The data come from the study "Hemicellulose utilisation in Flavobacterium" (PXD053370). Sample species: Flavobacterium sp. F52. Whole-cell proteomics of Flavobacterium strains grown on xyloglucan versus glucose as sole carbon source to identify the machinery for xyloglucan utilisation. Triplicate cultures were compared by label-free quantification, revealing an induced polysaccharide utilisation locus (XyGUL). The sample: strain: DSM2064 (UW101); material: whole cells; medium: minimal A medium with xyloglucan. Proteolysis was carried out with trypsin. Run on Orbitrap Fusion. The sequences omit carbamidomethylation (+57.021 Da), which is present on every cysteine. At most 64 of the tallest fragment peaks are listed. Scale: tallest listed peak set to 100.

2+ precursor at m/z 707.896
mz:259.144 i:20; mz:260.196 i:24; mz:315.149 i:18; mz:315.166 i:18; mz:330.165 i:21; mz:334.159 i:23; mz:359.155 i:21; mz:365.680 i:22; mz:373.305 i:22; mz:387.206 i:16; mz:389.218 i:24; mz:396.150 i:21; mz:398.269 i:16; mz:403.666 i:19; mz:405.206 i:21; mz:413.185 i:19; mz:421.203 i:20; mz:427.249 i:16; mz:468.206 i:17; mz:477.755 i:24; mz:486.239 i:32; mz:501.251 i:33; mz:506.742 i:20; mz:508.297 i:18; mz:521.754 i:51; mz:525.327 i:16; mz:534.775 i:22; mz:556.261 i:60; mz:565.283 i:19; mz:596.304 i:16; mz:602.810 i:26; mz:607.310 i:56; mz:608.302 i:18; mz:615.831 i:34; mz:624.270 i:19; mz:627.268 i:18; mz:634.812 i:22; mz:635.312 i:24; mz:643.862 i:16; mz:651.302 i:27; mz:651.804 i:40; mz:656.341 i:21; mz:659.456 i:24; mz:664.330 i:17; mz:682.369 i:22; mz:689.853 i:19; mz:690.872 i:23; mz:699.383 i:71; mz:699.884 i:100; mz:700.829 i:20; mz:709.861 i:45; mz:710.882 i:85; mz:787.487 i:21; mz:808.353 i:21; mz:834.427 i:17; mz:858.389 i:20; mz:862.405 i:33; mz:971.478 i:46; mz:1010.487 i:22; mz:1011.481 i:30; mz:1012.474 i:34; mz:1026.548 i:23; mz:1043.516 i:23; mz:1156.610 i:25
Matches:
- KGENAQETLALIK | 99%
PTMs: none
Chemical formula: C61H107N17O21
Monoisotopic mass: 1413.7827 Da
Intensity explained: 23%
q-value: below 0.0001
Measured neutral mass: 1413.777 Da
Residues whose order the peaks leave open: G2-E3, N4-Q6, E7-T8, I12-K13
Explained peaks:
mz:259.144 i:20 annotation:?; mz:260.196 i:24 annotation:y2; mz:315.149 i:18 annotation:?; mz:315.166 i:18 annotation:b3; mz:330.165 i:21 annotation:?; mz:334.159 i:23 annotation:?; mz:359.155 i:21 annotation:?; mz:365.680 i:22 annotation:?; mz:373.305 i:22 annotation:?; mz:387.206 i:16 annotation:?; mz:389.218 i:24 annotation:?; mz:396.150 i:21 annotation:?; mz:398.269 i:16 annotation:?; mz:403.666 i:19 annotation:?; mz:405.206 i:21 annotation:?; mz:413.185 i:19 annotation:?; mz:421.203 i:20 annotation:?; mz:427.249 i:16 annotation:?; mz:468.206 i:17 annotation:?; mz:477.755 i:24 annotation:?; mz:486.239 i:32 annotation:b9++; mz:501.251 i:33 annotation:?; mz:506.742 i:20 annotation:?; mz:508.297 i:18 annotation:?; mz:521.754 i:51 annotation:b10++; mz:525.327 i:16 annotation:?; mz:534.775 i:22 annotation:?; mz:556.261 i:60 annotation:?; mz:565.283 i:19 annotation:?; mz:596.304 i:16 annotation:?; mz:602.810 i:26 annotation:?; mz:607.310 i:56 annotation:?; mz:608.302 i:18 annotation:?; mz:615.831 i:34 annotation:?; mz:624.270 i:19 annotation:?; mz:627.268 i:18 annotation:?; mz:634.812 i:22 annotation:?; mz:635.312 i:24 annotation:?; mz:643.862 i:16 annotation:y12++; mz:651.302 i:27 annotation:?; mz:651.804 i:40 annotation:?; mz:656.341 i:21 annotation:?; mz:659.456 i:24 annotation:?; mz:664.330 i:17 annotation:?; mz:682.369 i:22 annotation:?; mz:689.853 i:19 annotation:?; mz:690.872 i:23 annotation:?; mz:699.383 i:71 annotation:precursor-NH3++; mz:699.884 i:100 annotation:precursor-NH3++ M+1; mz:700.829 i:20 annotation:?; mz:709.861 i:45 annotation:?; mz:710.882 i:85 annotation:?; mz:787.487 i:21 annotation:y7; mz:808.353 i:21 annotation:?; mz:834.427 i:17 annotation:?; mz:858.389 i:20 annotation:b8; mz:862.405 i:33 annotation:?; mz:971.478 i:46 annotation:b9; mz:1010.487 i:22 annotation:?; mz:1011.481 i:30 annotation:?; mz:1012.474 i:34 annotation:?; mz:1026.548 i:23 annotation:?; mz:1043.516 i:23 annotation:?; mz:1156.610 i:25 annotation:?